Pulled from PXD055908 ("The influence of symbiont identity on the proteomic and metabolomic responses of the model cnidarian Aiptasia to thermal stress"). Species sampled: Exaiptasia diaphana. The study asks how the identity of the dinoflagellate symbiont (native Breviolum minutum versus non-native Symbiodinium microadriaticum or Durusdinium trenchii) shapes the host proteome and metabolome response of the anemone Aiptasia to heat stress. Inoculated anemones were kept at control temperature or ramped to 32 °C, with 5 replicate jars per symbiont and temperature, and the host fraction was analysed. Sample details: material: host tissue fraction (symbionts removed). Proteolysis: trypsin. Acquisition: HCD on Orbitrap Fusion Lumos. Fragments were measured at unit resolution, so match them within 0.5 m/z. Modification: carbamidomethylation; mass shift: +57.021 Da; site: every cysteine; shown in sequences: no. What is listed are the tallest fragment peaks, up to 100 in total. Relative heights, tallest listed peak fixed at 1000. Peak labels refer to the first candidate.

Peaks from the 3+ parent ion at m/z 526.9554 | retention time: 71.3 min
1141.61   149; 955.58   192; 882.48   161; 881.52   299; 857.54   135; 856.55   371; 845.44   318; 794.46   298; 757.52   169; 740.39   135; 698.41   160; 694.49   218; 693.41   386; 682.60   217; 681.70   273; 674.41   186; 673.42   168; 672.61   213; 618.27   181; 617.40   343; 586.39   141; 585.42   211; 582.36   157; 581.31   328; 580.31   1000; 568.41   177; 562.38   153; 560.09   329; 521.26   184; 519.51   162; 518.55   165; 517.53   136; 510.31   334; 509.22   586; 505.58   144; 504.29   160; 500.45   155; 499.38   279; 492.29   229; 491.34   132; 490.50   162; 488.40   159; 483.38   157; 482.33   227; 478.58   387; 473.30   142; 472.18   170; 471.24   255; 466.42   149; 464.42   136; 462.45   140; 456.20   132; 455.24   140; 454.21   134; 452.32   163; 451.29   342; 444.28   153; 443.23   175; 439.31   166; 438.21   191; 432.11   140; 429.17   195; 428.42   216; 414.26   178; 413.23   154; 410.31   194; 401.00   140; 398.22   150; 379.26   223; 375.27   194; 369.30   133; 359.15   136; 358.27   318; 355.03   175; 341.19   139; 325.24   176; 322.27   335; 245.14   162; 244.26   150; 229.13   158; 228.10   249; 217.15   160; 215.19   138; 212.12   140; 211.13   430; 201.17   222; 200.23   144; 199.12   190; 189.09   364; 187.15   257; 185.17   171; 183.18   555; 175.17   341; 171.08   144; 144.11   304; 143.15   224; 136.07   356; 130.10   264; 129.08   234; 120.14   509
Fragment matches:
- y1 +R, 175.17
- y2 +F, 322.27
- y3 +E, 451.29
- y4 +E, 580.31
- y5 +I, 693.41
- y6 +T, 794.46
- y7 +S, 881.52
- y9 +FL, 1141.61
- b2 +IN, 228.10
- b3 +P, 325.24
- b5 +LF, 585.42
- b6 +L, 698.41
- b2-NH3, 211.13
- b5-NH3, 568.41
- a4, 410.31
- precursor-H2O+++, 521.26
- imm. F, 120.14
- y4 isotope, 581.31
- y5 isotope, 694.49
- y7 isotope, 882.48
Proposed peptides:
#1 INPLFLSTIEEFR | 0.99
Modifications: none; Molecular formula: C74H115N17O21; Mass error: -0.6 ppm; Explained intensity: 27%; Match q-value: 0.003; Measured neutral mass: 1577.844 Da